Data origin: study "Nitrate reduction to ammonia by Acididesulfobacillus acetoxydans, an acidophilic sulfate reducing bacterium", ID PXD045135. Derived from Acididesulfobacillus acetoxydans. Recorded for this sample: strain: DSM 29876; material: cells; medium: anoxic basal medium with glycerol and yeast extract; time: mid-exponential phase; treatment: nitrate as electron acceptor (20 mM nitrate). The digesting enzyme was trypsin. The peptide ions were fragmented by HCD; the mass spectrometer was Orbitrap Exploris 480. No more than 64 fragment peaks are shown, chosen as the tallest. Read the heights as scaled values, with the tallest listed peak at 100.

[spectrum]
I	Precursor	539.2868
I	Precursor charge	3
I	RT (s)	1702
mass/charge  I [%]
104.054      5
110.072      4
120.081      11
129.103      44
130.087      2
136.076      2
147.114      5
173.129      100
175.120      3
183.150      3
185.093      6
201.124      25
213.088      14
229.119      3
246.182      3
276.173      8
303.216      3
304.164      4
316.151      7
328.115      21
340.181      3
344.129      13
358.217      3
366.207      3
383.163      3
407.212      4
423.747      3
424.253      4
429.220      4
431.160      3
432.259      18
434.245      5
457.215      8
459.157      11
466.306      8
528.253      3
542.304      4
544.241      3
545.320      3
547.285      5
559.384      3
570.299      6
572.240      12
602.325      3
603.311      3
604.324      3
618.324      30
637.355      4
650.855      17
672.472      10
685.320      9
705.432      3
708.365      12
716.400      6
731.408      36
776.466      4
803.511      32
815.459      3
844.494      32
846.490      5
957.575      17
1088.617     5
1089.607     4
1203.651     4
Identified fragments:
173.129,a2
129.103,y1-H2O
731.408,y6
844.494,y7
618.324,y5
201.124,b2
328.115,internal-DPD
432.259,y3
650.855,y11²⁺
957.575,y8
213.088,internal-DP
344.129,internal-PDM
708.365,y12²⁺
459.157,internal-DPDM
457.215,internal-PDML
316.151,b3
570.299,internal-PDMLL
185.093,internal-DP-CO
104.054,immonium M
547.285,y4
1088.617,y9
147.114,y1
1203.651,y10
366.207,y6²⁺
229.119,internal-LD
303.216,y2
358.217,internal-MLL
602.325,y10²⁺
130.087,y1-NH3
Best match: SLDPDMLLIADERK (very strong)
PTMs: none
Molecular formula: C69H118N18O24S
Calculated monoisotopic mass: 1614.8287 Da
Error: +6.1 ppm
Bond coverage: 12 of 13
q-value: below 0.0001
Organism: Acididesulfobacillus acetoxydans
Observed mass: 1614.839 Da
Stretches of unproven order: S1-L2
Further peaks fit a co-eluting peptide: FKMLLTVVK (2+, m/z 539.84): y2 246.182, b2 276.173, b3 407.212, y5 559.384, y6 672.472, y7 803.511